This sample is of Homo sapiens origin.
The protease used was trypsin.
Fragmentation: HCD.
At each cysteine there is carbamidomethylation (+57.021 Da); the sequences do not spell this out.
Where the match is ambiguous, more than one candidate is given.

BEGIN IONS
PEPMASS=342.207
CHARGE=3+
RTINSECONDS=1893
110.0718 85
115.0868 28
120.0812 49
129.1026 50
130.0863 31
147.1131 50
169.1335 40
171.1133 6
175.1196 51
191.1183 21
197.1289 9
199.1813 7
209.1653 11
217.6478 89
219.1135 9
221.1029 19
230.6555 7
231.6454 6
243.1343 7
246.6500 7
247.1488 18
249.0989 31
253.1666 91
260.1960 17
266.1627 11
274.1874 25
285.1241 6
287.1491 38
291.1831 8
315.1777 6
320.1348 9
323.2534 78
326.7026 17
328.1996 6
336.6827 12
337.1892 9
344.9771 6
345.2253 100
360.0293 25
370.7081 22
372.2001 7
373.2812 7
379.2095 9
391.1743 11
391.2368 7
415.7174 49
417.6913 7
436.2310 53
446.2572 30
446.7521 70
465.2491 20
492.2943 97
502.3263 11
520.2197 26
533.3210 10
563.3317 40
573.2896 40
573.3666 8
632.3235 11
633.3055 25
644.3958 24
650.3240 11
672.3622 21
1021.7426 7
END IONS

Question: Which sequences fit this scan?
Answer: HKPVAFAVR (prob. 0.99)

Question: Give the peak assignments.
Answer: 345.2253 = y3; 492.2943 = y4; 110.0718 = immonium H; 175.1196 = y1; 120.0812 = immonium F; 563.3317 = y5; 274.1874 = y2; 266.1627 = b2; 533.3210 = b5; 246.6500 = y4^2+; 328.1996 = y3-NH3; 231.6454 = b4^2+

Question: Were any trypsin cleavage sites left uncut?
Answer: No missed cleavages.

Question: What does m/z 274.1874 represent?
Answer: The ion observed at m/z 274.1874 is y2. It represents the last 2 residues (VR), charge 1+.